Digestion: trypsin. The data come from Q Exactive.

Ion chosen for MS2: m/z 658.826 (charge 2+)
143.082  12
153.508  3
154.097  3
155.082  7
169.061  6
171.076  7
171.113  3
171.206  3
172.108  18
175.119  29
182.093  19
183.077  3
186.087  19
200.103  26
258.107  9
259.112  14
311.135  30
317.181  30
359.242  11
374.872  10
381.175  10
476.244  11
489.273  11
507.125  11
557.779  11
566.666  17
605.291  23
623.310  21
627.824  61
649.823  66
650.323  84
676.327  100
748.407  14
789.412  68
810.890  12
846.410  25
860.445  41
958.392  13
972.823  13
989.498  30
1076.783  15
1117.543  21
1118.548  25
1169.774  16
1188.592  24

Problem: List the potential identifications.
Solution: QAQEAIAEQ[Deamidated]ATR
Posterior probability: 95%

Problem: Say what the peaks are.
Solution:
- 172.108: a2
- 175.119: y1
- 182.093: b2-18
- 183.077: b2-17
- 200.103: b2
- 258.107: int QE
- 311.135: b3-17
- 476.244: y4
- 605.291: y5
- 623.310: b6-18
- 649.823: precursor-18^2
- 650.323: precursor-17^2
- 676.327: y6
- 789.412: y7
- 860.445: y8
- 989.498: y9
- 1117.543: y10
- 1118.548: y10 iso1
- 1188.592: y11

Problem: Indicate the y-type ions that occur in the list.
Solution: y1, y4, y5, y6, y7, y8, y9, y10 and y11.